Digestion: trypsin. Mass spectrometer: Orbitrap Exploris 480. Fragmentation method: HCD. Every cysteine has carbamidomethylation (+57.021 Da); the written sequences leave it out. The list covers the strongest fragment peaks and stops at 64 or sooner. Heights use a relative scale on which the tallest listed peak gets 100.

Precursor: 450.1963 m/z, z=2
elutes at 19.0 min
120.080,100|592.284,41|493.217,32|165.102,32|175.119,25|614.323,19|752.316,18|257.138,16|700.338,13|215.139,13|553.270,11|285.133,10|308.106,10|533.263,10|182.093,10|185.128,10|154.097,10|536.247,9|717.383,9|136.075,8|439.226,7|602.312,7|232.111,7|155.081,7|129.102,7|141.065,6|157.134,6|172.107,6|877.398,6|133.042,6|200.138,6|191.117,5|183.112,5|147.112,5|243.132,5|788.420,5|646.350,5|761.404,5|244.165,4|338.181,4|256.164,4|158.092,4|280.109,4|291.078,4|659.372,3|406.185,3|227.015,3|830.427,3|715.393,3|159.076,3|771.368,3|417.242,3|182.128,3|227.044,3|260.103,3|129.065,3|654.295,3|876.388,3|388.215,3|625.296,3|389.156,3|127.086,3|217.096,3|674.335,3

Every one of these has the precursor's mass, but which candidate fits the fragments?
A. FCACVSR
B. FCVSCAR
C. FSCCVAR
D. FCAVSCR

It's B: FCVSCAR. b and y ions matched to peaks: 4 for A, 6 for B, 2 for C and 4 for D.

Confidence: 98%
Peak identities: [(175.119, "y1"), (406.185, "y3"), (493.217, "y4"), (592.284, "y5"), (752.316, "y6"), (308.106, "b2"), (158.092, "y1-NH3"), (389.156, "y3-NH3"), (280.109, "a2"), (120.080, "Imm-F"), (133.042, "Imm-C(cam)")]